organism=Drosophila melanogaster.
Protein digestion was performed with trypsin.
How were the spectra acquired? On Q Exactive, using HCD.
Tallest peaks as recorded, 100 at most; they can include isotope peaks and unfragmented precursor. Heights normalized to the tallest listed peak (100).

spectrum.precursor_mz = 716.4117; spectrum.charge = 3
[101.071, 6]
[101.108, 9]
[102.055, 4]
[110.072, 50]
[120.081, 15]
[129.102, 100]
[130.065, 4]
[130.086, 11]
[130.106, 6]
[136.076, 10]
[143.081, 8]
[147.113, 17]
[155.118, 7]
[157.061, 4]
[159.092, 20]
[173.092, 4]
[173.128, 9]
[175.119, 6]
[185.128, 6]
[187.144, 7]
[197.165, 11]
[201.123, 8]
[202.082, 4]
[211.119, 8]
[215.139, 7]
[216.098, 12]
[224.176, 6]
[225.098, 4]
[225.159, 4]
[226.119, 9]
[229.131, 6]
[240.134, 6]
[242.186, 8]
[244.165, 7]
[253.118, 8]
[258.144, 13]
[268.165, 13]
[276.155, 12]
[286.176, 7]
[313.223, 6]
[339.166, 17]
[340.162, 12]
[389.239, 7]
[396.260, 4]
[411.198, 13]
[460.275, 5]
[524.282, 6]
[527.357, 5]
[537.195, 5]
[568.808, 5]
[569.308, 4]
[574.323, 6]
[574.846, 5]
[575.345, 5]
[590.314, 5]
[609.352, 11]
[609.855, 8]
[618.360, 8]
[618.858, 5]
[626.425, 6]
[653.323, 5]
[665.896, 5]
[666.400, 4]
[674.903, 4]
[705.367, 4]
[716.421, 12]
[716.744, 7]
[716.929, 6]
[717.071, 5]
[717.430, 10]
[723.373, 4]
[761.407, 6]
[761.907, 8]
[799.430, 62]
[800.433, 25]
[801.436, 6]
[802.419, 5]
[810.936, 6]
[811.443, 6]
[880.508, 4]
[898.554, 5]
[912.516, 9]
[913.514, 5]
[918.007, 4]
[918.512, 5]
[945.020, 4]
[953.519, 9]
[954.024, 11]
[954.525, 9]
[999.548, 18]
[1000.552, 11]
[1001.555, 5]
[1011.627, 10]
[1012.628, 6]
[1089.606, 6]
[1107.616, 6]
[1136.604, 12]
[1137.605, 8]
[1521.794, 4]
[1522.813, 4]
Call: KLATLVGTNLHSIPQNALEK
Assignment confidence: 0.99
Other contenders: none
PTMs: none; Monoisotopic mass: 2146.2110 Da; Mass error: +1.1 ppm; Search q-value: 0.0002; Observed mass: 2146.213 Da; Residues the ladder does not order: K1-L2, T4-L5, G7-L10, P14-Q15
Assigned peaks: [(147.113, "y1"), (276.155, "y2"), (389.239, "y3"), (460.275, "y4"), (574.323, "y5"), (799.430, "y7"), (912.516, "y8"), (999.548, "y9"), (1136.604, "y10"), (568.808, "y10^2"), (1521.794, "y14"), (761.407, "y14^2"), (810.936, "y15^2"), (918.007, "y17^2"), (953.519, "y18^2"), (242.186, "b2"), (313.223, "b3"), (527.357, "b5"), (626.425, "b6"), (1011.627, "b10"), (574.846, "b11^2"), (618.360, "b12^2"), (674.903, "b13^2"), (129.102, "y1-H2O"), (130.086, "y1-NH3"), (258.144, "y2-H2O"), (802.419, "y15-NH3^2"), (945.020, "y18-NH3^2"), (224.176, "b2-H2O"), (225.159, "b2-NH3"), (396.260, "b4-H2O"), (609.352, "b12-H2O^2"), (665.896, "b13-H2O^2"), (101.108, "a1"), (173.092, "internal-AT"), (173.128, "internal-SI-CO"), (185.128, "internal-LA"), (187.144, "internal-TL-CO"), (201.123, "internal-SI"), (215.139, "internal-TL"), (216.098, "internal-TN"), (225.098, "internal-HS"), (226.119, "internal-PQ"), (268.165, "internal-LAT-H2O"), (286.176, "internal-LAT"), (340.162, "internal-PQN"), (411.198, "internal-PQNA"), (524.282, "internal-PQNAL"), (653.323, "internal-PQNALE"), (101.071, "imm Q"), (102.055, "imm E"), (110.072, "imm H"), (130.106, "y1-H2O iso1"), (569.308, "y10^2 iso1"), (575.345, "b11^2 iso1"), (609.855, "b12-H2O^2 iso1"), (618.858, "b12^2 iso1"), (666.400, "b13-H2O^2 iso1"), (761.907, "y14^2 iso1"), (800.433, "y7 iso1"), (801.436, "y7 iso2"), (811.443, "y15^2 iso1"), (913.514, "y8 iso1"), (918.512, "y17^2 iso1"), (954.024, "y18^2 iso1"), (954.525, "y18^2 iso2"), (1000.552, "y9 iso1"), (1001.555, "y9 iso2"), (1012.628, "b10 iso1"), (1137.605, "y10 iso1")]